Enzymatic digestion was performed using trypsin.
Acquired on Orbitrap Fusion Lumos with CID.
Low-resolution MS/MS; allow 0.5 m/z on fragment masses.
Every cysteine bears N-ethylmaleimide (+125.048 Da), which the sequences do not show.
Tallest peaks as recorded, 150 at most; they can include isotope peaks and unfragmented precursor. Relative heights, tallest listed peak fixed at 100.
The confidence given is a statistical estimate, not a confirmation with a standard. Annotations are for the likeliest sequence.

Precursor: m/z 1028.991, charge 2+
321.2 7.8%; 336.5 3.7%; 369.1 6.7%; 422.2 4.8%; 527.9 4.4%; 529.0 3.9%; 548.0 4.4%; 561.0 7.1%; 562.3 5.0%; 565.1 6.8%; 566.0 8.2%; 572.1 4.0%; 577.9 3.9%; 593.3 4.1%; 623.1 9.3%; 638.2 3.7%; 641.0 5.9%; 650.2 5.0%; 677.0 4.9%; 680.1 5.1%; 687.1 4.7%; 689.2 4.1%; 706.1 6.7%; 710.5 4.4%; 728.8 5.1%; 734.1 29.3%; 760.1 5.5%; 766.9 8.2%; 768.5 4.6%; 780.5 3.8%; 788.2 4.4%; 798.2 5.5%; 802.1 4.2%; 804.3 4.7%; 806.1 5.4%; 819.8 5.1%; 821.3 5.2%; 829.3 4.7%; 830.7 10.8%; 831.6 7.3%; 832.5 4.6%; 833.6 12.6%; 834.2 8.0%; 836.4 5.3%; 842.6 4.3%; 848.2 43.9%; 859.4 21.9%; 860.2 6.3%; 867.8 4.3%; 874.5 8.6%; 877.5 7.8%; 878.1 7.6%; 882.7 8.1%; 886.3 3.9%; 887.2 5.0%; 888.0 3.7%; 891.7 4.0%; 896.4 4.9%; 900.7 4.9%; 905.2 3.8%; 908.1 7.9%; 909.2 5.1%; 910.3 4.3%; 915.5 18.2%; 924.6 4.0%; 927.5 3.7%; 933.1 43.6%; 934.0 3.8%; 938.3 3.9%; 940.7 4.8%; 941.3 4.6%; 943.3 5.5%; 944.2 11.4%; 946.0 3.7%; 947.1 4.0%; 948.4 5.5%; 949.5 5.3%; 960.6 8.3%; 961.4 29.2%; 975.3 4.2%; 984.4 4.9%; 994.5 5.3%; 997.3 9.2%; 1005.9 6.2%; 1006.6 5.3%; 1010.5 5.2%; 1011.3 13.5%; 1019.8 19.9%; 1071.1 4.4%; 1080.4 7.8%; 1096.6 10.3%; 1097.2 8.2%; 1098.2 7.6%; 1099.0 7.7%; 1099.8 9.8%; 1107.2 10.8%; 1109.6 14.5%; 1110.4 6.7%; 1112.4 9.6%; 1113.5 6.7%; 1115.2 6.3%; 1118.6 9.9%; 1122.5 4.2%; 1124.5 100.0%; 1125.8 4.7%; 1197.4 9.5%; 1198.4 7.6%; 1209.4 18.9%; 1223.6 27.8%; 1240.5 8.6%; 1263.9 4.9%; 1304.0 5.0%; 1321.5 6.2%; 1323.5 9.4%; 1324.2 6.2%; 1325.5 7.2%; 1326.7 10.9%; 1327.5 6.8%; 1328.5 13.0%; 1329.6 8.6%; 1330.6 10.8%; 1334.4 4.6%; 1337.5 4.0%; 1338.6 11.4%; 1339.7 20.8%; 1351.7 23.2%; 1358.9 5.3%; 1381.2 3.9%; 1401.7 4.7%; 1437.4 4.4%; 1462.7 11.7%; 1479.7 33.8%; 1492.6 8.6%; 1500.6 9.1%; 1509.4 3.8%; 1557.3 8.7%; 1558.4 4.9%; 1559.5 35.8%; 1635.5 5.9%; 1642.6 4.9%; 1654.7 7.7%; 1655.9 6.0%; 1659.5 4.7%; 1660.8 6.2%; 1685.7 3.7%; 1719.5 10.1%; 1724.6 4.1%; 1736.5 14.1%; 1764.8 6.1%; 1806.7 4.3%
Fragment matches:
1124.5,y10+
848.2,y8+
933.1,b8+
1479.7,y13+
734.1,y7+
961.4,y9+
1223.6,y11+
1351.7,y12+
1019.8,prec-H2O++
1209.4,b10+
1736.5,b15+
1096.6,b9+
1323.5,b11+
1492.6,b13-NH3+
882.7,y16++
834.2,b7+
321.2,y3+
706.1,b6+
1764.8,y16+
943.3,y9-H2O+
422.2,b3+
548.0,y5+
1806.7,b16-NH3+
689.2,b6-NH3+
934.0,b8+ 13C
1509.4,b13+
Putative peptide: YEEGVQQVYLNGENISSK, probability 99%
Modifications: none | Formula: C89H137N23O33 | Monoisotopic mass: 2055.9749 Da